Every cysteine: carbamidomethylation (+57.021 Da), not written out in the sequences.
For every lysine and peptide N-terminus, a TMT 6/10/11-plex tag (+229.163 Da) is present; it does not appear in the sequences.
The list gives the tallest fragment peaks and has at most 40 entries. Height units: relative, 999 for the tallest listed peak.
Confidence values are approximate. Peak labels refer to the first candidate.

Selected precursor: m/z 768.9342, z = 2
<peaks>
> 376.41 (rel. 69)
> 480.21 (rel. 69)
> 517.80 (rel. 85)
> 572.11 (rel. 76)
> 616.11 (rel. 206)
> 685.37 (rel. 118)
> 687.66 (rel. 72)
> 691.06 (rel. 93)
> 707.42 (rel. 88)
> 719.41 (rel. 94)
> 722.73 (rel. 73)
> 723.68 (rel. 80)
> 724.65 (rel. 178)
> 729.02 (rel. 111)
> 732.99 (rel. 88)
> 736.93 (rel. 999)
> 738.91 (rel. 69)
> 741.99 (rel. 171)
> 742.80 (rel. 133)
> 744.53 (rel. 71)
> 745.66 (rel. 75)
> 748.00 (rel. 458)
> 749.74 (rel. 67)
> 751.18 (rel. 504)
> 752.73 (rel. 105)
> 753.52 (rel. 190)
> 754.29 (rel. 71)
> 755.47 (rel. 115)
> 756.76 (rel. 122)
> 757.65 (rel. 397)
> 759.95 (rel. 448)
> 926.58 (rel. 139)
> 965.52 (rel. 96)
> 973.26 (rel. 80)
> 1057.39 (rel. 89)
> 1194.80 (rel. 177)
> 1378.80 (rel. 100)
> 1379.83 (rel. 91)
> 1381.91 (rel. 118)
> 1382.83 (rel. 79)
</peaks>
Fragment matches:
y(4)+	572.11
y(5)+	685.37
y(7)+	926.58
y(8)+	1057.39
y(9)+	1194.80
b(2)+	480.21
b(4)+	724.65
b(6)+	965.52
prec-H2O++	759.95
Likeliest peptide: LHMLQISYFR
Est. probability: 99%
Modifications: only the fixed ones
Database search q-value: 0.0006
From protein: Endothelial protein C receptor (PROCR, Q9UNN8)
Protein positions: 28-37
Species: Homo sapiens
Observed mass: 1535.854 Da

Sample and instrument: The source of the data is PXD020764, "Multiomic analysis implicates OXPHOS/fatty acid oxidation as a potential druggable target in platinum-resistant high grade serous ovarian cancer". The biological material was derived from Homo sapiens. Conditions of this sample: material: cells; health: high grade serous ovarian cancer; extract: acetyl-lysine peptide enrichment (acetylome); multiplexed conditions: cell line pairs (platinum-sensitive and resistant), carboplatin 8 h, 24 h or vehicle, plus bridge channel. The peptides come from proteins digested with trypsin. Mass spectrometer Orbitrap Fusion, fragmentation CID. MS2 resolution: low (0.5 m/z tolerance).